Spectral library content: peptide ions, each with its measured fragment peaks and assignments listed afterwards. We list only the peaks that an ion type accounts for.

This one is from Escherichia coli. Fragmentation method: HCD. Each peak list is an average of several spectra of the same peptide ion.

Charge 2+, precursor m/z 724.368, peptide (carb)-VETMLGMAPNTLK
102.055	10	Imm-E
115.087	22	a1
129.102	21	y1-H2O
130.086	11	y1-NH3
143.082	33	b1
147.113	23	y1
212.103	10	internal PN
215.139	10	internal TL
233.095	10	internal TM
272.124	36	b2
295.140	8	internal PNT-H2O
313.150	16	internal PNT
355.161	100	b3-H2O
361.244	9	y3
373.171	63	b3
486.201	35	b4-H2O
504.211	15	b4
572.339	72	y5
643.377	32	y6
674.319	10	b6
774.416	14	y7
831.438	79	y8
944.523	48	y9
1075.562	10	y10
Assignment confidence: 99%

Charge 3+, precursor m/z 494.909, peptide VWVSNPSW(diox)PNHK
110.071	61	Imm-H
129.102	59	y1-H2O
130.086	28	y1-NH3
147.113	36	y1
159.092	72	Imm-W
258.160	100	a2
266.161	11	y2-H2O
284.172	17	y2
286.155	71	b2
349.160	13	internal PNH
385.221	10	b3
440.210	10	y7-H2O 2+
440.704	9	y7-NH3 2+
449.214	58	y7 2+
477.258	8	y4-H2O
478.241	12	y4-NH3
696.307	13	y5-NH3
713.335	11	y5
800.365	16	y6
897.422	58	y7
1098.485	12	y9
Assignment confidence: 99%